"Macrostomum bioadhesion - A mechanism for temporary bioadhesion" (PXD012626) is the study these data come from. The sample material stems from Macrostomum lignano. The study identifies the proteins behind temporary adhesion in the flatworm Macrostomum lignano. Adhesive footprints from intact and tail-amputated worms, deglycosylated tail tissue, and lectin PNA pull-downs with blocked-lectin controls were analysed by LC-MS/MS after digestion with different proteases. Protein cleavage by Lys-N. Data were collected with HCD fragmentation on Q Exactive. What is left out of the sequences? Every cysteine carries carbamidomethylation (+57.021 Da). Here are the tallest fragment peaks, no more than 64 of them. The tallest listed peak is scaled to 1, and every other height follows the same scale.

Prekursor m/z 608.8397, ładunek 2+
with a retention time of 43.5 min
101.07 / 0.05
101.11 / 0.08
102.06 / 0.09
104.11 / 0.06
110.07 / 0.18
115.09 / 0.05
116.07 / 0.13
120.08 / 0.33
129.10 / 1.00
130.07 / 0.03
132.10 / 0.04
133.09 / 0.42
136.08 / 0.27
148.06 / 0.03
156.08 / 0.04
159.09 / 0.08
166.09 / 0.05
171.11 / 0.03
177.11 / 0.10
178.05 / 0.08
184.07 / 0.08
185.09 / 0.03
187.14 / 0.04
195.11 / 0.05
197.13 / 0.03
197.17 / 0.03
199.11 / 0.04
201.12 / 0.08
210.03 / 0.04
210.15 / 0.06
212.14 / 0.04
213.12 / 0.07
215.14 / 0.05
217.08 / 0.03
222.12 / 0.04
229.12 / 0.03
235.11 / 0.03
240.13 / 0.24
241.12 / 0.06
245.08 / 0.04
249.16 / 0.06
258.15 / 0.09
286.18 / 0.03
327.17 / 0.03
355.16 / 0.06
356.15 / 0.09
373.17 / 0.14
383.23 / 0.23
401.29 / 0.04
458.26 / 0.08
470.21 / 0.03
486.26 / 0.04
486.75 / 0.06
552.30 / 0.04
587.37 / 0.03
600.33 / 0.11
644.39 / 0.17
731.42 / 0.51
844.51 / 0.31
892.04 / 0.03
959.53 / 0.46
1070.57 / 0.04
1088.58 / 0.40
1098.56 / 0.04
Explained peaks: [(731.42, "y_6"), (959.53, "y_8"), (1088.58, "y_9"), (844.51, "y_7"), (240.13, "b_2-H2O"), (644.39, "y_5"), (373.17, "b_3"), (600.33, "p-NH3^2"), (102.06, "E immonium"), (356.15, "b_3-NH3"), (258.15, "b_2"), (201.12, "internal IS"), (159.09, "W immonium"), (101.11, "a_1"), (458.26, "a_4"), (241.12, "b_2-NH3"), (355.16, "b_3-H2O"), (486.75, "b_8^2"), (1070.57, "y_9-H2O"), (245.08, "internal ED"), (486.26, "b_4"), (132.10, "y_1"), (401.29, "y_3"), (587.37, "y_4"), (217.08, "internal ED-CO"), (229.12, "internal DI")]
Best match: KEDISGWRLL
Estimated confidence: near certain, 99%
Competing matches: none in contention
Mods: none
Formula: C55H89N15O16
Precursor mass error: +3.0 ppm
Intensity explained: 46%
Bonds covered: 9 of 9
Measured neutral mass: 1215.665 Da
Cleavage: one end was not made by the enzyme
Order taken from the database: none